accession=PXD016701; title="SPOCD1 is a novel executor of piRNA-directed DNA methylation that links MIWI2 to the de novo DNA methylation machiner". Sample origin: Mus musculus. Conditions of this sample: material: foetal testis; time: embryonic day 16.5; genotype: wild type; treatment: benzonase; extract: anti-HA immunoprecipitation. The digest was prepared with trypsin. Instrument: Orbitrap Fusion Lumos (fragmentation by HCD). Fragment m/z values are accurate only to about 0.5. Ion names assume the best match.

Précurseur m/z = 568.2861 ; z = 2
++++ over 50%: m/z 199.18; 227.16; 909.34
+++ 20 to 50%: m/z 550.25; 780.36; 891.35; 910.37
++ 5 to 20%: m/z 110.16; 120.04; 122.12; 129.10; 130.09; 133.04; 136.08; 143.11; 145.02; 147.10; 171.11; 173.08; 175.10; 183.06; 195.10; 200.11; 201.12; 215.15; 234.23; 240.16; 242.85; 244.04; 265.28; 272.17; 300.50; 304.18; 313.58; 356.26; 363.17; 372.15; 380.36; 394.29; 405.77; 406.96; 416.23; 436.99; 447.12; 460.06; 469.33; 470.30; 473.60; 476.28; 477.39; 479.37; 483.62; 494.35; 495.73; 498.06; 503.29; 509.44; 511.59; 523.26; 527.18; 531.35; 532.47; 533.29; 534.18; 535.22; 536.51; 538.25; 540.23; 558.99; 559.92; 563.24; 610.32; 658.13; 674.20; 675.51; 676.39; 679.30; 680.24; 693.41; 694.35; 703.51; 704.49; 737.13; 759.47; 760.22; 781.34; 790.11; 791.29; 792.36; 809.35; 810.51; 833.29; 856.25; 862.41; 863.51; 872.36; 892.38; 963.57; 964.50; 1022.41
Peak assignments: {"y1-H2O": 129.10, "y1": 147.10, "a2": 199.18, "b2": 227.16, "y2": 234.23, "b3": 356.26, "y3": 363.17, "y4": 476.28, "y6": 693.41, "y7": 780.36, "y7 isotope": 781.34, "y8-H2O": 891.35, "y8": 909.34, "y8 isotope": 910.37, "y9": 1022.41}
Possible peptides:
1) ILESC[Carbamidomethyl]GIESK, 99%
Molecular formula: C47H82N12O18S
Theoretical neutral mass: 1134.5591 Da
Error: -1.3 ppm
Share of listed intensity explained: 39%
Bond coverage: 8 of 9
Residues whose order the peaks leave open: C5-G6